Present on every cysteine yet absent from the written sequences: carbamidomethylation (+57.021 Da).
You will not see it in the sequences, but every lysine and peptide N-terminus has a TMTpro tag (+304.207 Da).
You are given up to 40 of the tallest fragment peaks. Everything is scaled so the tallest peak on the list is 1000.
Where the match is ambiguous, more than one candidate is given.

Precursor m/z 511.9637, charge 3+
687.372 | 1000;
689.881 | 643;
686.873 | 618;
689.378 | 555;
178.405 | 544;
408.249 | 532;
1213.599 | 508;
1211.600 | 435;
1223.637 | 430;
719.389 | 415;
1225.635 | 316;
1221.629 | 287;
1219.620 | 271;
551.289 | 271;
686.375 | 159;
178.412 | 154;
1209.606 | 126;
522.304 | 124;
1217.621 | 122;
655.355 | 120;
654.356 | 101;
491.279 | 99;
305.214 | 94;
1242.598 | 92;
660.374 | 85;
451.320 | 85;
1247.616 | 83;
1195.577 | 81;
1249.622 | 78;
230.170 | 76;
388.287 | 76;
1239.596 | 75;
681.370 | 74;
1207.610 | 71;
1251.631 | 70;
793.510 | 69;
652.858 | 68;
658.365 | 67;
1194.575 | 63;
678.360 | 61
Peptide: not identified
Observed mass: 1532.869 Da

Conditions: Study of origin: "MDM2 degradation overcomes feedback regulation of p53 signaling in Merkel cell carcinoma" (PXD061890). Sample species: Homo sapiens. The digest was prepared with trypsin. The peptide ions were fragmented by HCD; the mass spectrometer was Orbitrap Fusion Lumos.